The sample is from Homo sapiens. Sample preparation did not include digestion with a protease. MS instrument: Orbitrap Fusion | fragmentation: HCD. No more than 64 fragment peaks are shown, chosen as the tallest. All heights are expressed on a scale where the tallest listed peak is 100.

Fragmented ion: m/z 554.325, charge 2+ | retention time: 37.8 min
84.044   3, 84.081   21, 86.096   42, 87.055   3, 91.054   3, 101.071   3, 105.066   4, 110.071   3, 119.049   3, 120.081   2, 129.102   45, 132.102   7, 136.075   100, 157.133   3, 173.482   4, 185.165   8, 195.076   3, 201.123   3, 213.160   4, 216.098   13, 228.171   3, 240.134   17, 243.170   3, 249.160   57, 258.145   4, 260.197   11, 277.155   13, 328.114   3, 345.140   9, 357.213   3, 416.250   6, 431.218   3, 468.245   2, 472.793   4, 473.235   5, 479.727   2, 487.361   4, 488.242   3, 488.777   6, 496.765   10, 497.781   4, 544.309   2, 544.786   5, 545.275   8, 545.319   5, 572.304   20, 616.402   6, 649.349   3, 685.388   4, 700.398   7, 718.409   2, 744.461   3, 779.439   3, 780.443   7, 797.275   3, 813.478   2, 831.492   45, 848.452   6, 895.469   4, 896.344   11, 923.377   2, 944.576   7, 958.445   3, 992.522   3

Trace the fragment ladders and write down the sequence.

The precursor's neutral mass is 1106.635 Da, given m/z 554.325 and charge 2+.

Start at 19.018 (water plus a proton) and follow the y series from the C-terminus:
y1 132.102: +113.084 = L/I
y2 260.197: +128.095 = K
y4 487.361: +227.164 = a mass that would fit K + V
y5 616.402: +129.041 = E
y6 744.461: +128.059 = Q
y7 831.492: +87.031 = S
y8 944.576: +113.084 = L/I
From the final y ion to the full peptide (MH+): 163.07 = Y

b series read N-terminus first; origin at a proton (1.007):
b2 277.155: +276.148 = a mass that would fit L/I + Y
b? 848.452: +571.297 = an unassigned stretch
MH+ - H2O - last b ion: 241.18 = a mass that would fit K + L/I

These steps get as far as YLSQE[227.164 Da]KL, leaving the gaps open. Any L could be I.

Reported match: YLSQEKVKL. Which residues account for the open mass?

KV accounts for the 227.164 gap (calc. 227.163).
Its calculated mass is 1106.634 Da, and the precursor gives 1106.635.

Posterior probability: 99%
Peak assignments:
| m/z | ion |
|---|---|
| 136.075 | imm(Y) |
| 249.160 | a2 |
| 831.492 | y7 |
| 86.096 | imm(L/I) |
| 84.081 | imm(K-NH3) |
| 240.134 | internal EK-H2O |
| 277.155 | b2 |
| 216.098 | internal SQ |
| 260.197 | y2 |
| 345.140 | internal SQE |
| 944.576 | y8 |
| 132.102 | y1 |
| 848.452 | b7 |
| 488.777 | b8²⁺ |
| 616.402 | y5 |
| 416.250 | y7²⁺ |
| 473.235 | internal SQEK |
| 545.319 | precursor-H2O²⁺ |
| 258.145 | internal EK |
| 472.793 | y8²⁺ |
| 487.361 | y4 |
| 84.044 | imm(E-H2O) |
| 228.171 | internal KV |
| 243.170 | y2-NH3 |
| 744.461 | y6 |
| 357.213 | internal EKV |
| 201.123 | internal LS |
| 101.071 | imm(Q) |
| 813.478 | y7-H2O |